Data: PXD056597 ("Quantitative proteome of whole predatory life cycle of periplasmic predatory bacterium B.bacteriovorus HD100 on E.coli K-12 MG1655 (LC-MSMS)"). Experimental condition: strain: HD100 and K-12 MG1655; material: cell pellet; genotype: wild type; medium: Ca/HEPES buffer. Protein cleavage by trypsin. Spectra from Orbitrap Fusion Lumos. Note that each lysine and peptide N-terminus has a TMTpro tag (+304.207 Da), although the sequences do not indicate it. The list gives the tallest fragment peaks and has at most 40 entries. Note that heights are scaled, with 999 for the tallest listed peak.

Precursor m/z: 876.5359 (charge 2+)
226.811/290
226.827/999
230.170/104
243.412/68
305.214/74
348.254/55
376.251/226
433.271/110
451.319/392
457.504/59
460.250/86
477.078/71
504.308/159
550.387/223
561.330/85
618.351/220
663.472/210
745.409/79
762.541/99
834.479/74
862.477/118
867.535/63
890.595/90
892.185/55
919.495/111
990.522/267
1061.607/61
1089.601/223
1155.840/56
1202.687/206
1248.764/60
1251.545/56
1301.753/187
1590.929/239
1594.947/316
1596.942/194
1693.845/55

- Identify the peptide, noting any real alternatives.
  AGAGGPFGAVIVK 99%

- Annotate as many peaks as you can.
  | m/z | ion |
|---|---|
| 451.319 | y1 |
| 550.387 | y2 |
| 663.472 | y3 |
| 762.541 | y4 |
| 890.595 | y6 |
| 1248.764 | y10 |
| 376.251 | b1 |
| 433.271 | b2 |
| 504.308 | b3 |
| 561.330 | b4 |
| 618.351 | b5 |
| 862.477 | b7 |
| 919.495 | b8 |
| 1089.601 | b10 |
| 1202.687 | b11 |
| 1301.753 | b12 |
| 348.254 | a1 |
| 834.479 | a7 |
| 1061.607 | a10 |
| 867.535 | parent-H2O²⁺ |
| 305.214 | intact tag |

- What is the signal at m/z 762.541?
  The ion observed at m/z 762.541 is y4. It represents the last 4 residues (VIVK), charge 1+.

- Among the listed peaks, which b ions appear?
  b1, b2, b3, b4, b5, b7, b8, b10, b11 and b12.